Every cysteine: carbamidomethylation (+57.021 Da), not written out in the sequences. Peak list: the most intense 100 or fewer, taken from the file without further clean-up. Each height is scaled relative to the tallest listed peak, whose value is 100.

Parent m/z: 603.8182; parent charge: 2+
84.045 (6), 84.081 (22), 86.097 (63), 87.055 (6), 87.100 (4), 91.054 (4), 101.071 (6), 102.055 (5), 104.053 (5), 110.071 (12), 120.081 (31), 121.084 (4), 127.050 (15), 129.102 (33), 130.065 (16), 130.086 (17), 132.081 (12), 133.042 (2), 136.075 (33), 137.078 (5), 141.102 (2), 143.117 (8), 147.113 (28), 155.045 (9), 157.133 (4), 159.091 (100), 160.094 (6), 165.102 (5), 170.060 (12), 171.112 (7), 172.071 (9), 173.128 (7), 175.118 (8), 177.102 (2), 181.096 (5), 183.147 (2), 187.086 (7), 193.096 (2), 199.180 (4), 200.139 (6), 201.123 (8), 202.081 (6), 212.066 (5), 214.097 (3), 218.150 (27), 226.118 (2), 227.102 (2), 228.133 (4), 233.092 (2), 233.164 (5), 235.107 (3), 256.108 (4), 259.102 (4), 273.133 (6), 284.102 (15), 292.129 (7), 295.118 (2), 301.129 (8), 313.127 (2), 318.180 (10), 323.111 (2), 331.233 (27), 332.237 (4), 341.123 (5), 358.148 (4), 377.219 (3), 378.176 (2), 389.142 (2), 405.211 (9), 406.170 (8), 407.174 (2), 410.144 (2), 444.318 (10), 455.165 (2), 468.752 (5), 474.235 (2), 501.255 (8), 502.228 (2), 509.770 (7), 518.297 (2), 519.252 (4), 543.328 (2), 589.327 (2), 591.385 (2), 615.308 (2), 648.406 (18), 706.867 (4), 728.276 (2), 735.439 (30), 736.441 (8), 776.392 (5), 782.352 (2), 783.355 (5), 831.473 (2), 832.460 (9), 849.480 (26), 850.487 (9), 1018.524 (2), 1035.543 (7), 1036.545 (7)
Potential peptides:
1. GNWNSGFILAK (0.99)
Modifications: none; Elemental formula: C56H83N15O15; Mass error: +2.1 ppm; Cleavages seen: 9 of 10; Measured neutral mass: 1205.622 Da; Stretches of unproven order: G1-N2
Fragment matches: 84.081 is imm K-NH3, 86.097 is imm L/I, 87.055 is imm N, 87.100 is imm L/I M+1, 120.081 is imm F, 121.084 is imm F M+1, 129.102 is y1-H2O, 130.086 is y1-NH3, 147.113 is y1, 155.045 is b2-NH3, 159.091 is imm W, 160.094 is imm W M+1, 172.071 is b2, 200.139 is y2-H2O, 201.123 is y2-NH3, 202.081 is internal NS, 218.150 is y2, 259.102 is internal NSG, 273.133 is internal NW-CO, 292.129 is internal SGF, 301.129 is internal NW, 318.180 is internal GFI, 331.233 is y3, 332.237 is y3 M+1, 341.123 is b3-NH3, 358.148 is b3, 405.211 is internal SGFI, 406.170 is internal NSGF, 407.174 is internal NSGF M+1, 444.318 is y4, 455.165 is b4-NH3, 509.770 is y9-NH3²⁺, 591.385 is y5, 648.406 is y6, 735.439 is y7, 736.441 is y7 M+1, 831.473 is y8-H2O, 832.460 is y8-NH3, 849.480 is y8, 850.487 is y8 M+1

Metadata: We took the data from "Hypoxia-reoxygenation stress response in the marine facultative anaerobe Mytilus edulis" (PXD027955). Taxon: Mytilus edulis. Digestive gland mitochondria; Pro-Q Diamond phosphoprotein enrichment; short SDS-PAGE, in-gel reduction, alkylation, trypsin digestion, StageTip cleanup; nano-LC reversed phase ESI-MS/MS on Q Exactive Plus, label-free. Sample details: material: digestive gland mitochondria; extract: phosphoprotein enrichment; treatment: hypoxia-reoxygenation (10 min anoxia, 15 min reoxygenation). Protease: trypsin.